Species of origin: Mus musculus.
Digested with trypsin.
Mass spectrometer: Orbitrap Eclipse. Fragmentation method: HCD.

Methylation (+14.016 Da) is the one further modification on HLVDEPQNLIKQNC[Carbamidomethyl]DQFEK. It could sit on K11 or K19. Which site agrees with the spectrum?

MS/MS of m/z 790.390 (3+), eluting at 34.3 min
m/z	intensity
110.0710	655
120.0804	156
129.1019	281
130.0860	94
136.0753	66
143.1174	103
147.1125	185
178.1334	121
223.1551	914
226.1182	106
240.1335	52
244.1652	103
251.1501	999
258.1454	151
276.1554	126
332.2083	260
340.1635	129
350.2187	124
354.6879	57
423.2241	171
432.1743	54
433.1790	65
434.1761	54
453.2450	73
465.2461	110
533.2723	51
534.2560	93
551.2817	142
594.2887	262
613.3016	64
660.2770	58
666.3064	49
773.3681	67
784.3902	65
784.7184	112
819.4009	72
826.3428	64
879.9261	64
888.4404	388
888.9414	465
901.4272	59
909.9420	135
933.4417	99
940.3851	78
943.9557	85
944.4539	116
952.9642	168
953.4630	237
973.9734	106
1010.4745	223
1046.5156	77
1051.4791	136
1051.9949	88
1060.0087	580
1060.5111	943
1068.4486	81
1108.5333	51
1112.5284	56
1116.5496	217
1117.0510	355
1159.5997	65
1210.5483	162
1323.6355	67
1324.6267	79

Site assignment: K11 (HLVDEPQNLIK[Methyl]QNC[Carbamidomethyl]DQFEK). y_1+ at 147.1125, y_3+ at 423.2241 and y_4+ at 551.2817 can be matched with the modification on K11, but not with it on K19.

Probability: 90%
Labelled peaks:
251.1501: b_2+
1060.5111: y_17++ iso1
223.1551: a_2+
110.0710: imm. H
1060.0087: y_17++
888.9414: y_14++ iso1
888.4404: y_14++
1117.0510: y_18++ iso1
129.1019: y_1-H2O+
594.2887: b_5+
332.2083: b_3-H2O+
953.4630: y_15++ iso1
1010.4745: y_16++
1116.5496: y_18++
147.1125: y_1+
423.2241: y_3+
952.9642: y_15++
1210.5483: y_9+
120.0804: imm. F
258.1454: y_2-H2O+
551.2817: y_4+
909.9420: b_15++
340.1635: internal PQN
276.1554: y_2+
350.2187: b_3+
944.4539: y_15-NH3++
784.7184: p-NH3+++
465.2461: b_4+
973.9734: b_16++
226.1182: internal PQ
933.4417: b_8+
130.0860: y_1-NH3+
534.2560: y_4-NH3+
943.9557: y_15-H2O++
1068.4486: y_8+
940.3851: y_7+
1046.5156: b_9+
453.2450: internal PQNL
819.4009: b_7+
1323.6355: y_10+
784.3902: p-H2O+++
1159.5997: b_10+
879.9261: y_14-NH3++
826.3428: y_6+
901.4272: b_15-NH3++
533.2723: y_4-H2O+
666.3064: y_5+